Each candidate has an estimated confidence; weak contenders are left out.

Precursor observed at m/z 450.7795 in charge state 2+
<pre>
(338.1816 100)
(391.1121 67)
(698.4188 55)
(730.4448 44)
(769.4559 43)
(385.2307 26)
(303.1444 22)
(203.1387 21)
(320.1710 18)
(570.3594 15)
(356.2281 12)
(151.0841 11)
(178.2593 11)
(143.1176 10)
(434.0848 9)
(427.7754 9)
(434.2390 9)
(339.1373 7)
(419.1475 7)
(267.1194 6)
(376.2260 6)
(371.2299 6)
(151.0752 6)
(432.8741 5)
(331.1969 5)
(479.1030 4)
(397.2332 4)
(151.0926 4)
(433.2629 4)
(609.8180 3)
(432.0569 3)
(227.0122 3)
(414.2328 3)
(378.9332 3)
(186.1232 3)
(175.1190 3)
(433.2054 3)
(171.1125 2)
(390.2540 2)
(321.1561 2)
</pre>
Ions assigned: 143.1176: a2, 171.1125: b2, 186.1232: GK internal, 203.1387: y2, 331.1969: y3, 356.2281: b4, 376.2260: b8-H2O++, 385.2307: b8++, 414.2328: TIQA internal, 570.3594: b6, 698.4188: b7, 730.4448: y7, 769.4559: b8
Proposed peptides: {"GLGKTIQAI": 0.85, "VAKAVTQAL": 0.15}
More than one sequence is compatible with the scan.
Modified residues: none; Chemical formula: C40H73N11O12; Calculated mass: 899.5440 Da; Cleavages seen: 5 of 8; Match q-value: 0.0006; Measured neutral mass: 899.544 Da; Order taken from the database: G1-L2, G3-K4, T5-I6

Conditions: In terms of species, the sample is from Homo sapiens. Proteolytic digestion was not part of the sample preparation. The instrument was Orbitrap Fusion Lumos, and the fragmentation method was CID.